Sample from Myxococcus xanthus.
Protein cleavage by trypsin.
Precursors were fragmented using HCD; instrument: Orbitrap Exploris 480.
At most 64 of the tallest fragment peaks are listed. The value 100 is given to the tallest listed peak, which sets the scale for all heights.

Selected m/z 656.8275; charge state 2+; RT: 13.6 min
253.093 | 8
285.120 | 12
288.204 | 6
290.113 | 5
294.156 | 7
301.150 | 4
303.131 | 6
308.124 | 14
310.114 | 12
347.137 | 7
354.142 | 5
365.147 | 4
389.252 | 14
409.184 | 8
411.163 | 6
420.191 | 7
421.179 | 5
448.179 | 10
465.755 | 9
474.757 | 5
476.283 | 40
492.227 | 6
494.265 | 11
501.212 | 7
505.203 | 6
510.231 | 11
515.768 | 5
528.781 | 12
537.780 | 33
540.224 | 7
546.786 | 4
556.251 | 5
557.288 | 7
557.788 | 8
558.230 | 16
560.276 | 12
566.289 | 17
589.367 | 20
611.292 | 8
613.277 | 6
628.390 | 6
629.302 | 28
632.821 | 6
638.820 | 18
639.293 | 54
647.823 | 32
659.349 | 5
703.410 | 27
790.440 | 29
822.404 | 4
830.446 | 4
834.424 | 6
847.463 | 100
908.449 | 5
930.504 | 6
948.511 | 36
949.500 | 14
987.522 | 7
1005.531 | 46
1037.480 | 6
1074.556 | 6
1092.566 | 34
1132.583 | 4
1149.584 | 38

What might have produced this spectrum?
YGSGTGSNLSTIR, probability 99%

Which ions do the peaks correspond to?
m/z 288.204: y2
m/z 290.113: b3-H2O
m/z 303.131: int GSGT
m/z 308.124: b3
m/z 347.137: b4-H2O
m/z 365.147: b4
m/z 389.252: y3
m/z 448.179: b5-H2O
m/z 465.755: y9-H2O^2+
m/z 474.757: y9^2+
m/z 476.283: y4
m/z 494.265: y10-H2O^2+
m/z 505.203: b6-H2O
m/z 537.780: y11-H2O^2+
m/z 546.786: y11^2+
m/z 566.289: y12-H2O^2+
m/z 589.367: y5
m/z 647.823: prec-H2O^2+
m/z 703.410: y6
m/z 790.440: y7
m/z 830.446: y8-NH3
m/z 847.463: y8
m/z 930.504: y9-H2O
m/z 948.511: y9
m/z 987.522: y10-H2O
m/z 1005.531: y10
m/z 1074.556: y11-H2O
m/z 1092.566: y11
m/z 1149.584: y12

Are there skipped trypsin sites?
None were missed.

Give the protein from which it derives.
Vitamin B12-dependent ribonucleotide reductase (HNV28_26550, A0A7Y4IM96), residues 190 to 202 (shared; other genes: 1).

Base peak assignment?
m/z 847.463 is identified as y8, representing the last 8 residues (GSNLSTIR), charge 1+.